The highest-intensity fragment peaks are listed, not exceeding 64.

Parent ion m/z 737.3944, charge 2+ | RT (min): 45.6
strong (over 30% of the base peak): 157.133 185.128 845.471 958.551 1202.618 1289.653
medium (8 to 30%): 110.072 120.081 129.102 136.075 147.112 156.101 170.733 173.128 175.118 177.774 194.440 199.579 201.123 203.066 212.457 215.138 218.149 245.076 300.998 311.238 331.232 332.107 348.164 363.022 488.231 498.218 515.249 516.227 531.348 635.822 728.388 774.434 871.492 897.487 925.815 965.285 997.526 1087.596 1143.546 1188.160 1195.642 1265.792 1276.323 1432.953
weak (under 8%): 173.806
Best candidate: ALSDELANEK[Lactyl]LAK
ID confidence: strong
Other candidates: none in contention
Chemical formula: C63H108N16O24 | Calculated mass: 1472.7722 Da | Precursor mass error: +1.4 ppm | Matched intensity: 64% | Bonds covered: 10 of 12 | Observed mass: 1472.774 Da | Residues the ladder does not order: A1-L2, N8-E9
Peak identities: 129.102 (y1-H2O), 147.112 (y1), 157.133 (a2), 185.128 (b2), 201.123 (y2-NH3), 203.066 (int(SD)), 218.149 (y2), 245.076 (int(DE)), 331.232 (y3), 332.107 (int(SDE)), 488.231 (a5), 498.218 (b5-H2O), 516.227 (b5), 531.348 (y4), 728.388 (parent-H2O++), 774.434 (y6), 845.471 (y7), 958.551 (y8), 1087.596 (y9), 1143.546 (b10), 1202.618 (y10), 1289.653 (y11)

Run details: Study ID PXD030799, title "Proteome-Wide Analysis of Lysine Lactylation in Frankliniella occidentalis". In terms of species, the sample is from Frankliniella sp. BIOUG14947-G11. The enzyme used for digestion was trypsin. Fragmentation was carried out by HCD, with Q Exactive HF as the instrument.